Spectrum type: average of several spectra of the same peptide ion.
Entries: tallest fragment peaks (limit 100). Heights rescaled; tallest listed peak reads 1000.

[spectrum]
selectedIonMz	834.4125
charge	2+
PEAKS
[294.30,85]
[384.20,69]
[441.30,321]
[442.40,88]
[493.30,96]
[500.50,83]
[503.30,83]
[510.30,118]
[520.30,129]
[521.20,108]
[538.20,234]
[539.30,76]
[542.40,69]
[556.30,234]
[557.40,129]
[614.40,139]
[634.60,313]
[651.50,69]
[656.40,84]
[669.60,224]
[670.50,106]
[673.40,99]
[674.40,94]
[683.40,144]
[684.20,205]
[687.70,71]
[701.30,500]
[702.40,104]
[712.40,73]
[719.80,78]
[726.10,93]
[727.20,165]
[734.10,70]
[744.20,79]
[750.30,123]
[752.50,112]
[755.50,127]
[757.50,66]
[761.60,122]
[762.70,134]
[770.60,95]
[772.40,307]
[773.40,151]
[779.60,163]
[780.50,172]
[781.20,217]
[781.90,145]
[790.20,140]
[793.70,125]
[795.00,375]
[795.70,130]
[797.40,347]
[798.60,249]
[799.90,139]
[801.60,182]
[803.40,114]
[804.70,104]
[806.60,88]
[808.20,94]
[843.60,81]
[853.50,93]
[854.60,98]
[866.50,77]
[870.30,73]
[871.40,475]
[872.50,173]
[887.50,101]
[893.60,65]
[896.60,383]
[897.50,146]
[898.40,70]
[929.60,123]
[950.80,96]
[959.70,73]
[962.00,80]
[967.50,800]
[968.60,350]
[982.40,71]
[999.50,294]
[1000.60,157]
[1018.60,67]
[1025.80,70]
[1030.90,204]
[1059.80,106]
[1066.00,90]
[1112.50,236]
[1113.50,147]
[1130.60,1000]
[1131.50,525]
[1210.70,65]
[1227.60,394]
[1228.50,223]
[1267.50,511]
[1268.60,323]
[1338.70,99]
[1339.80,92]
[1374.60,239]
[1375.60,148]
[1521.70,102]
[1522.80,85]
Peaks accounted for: y2+ = 294.30, y3+ = 441.30, y4+ = 556.30, y6+ = 797.40, y7+ = 896.60, y8+ = 967.50, y9+ = 1130.60, y10+ = 1267.50, y10++ = 634.60, y11+ = 1338.70, b6+ = 538.20, b7+ = 701.30, b8+ = 772.40, b9+ = 871.40, b10+ = 999.50, b11+ = 1112.50, b12+ = 1227.60, b13+ = 1374.60, b14+ = 1521.70, y5-H2O+ = 651.50, b5-NH3+ = 384.20, b6-H2O+ = 520.30, b7-NH3+ = 684.20, b9-H2O+ = 853.50, b10-NH3+ = 982.40, b12-NH3+ = 1210.70, a6+ = 510.30, y3+ isotope = 442.40, b7+ isotope = 702.40, b8+ isotope = 773.40, b9+ isotope = 872.50, y7+ isotope = 897.50, y8+ isotope = 968.60, b10+ isotope = 1000.60, b11+ isotope = 1113.50, y9+ isotope = 1131.50, b12+ isotope = 1228.50, y10+ isotope = 1268.60, y11+ isotope = 1339.80, b13+ isotope = 1375.60, b14+ isotope = 1522.80
Interpretation: SGANAHYAVQIDFFK (99%)
Calculated monoisotopic mass: 1666.8104 Da
Share of listed intensity explained: 60%
From protein: Protein wos2 (wos2, Q11118)
Taxon: Schizosaccharomyces pombe
Stretches of unproven order: S1-N4

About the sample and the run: Organism(s): Schizosaccharomyces pombe. Ions fragmented via CID. The fragment scans are low resolution (about ±0.5 m/z).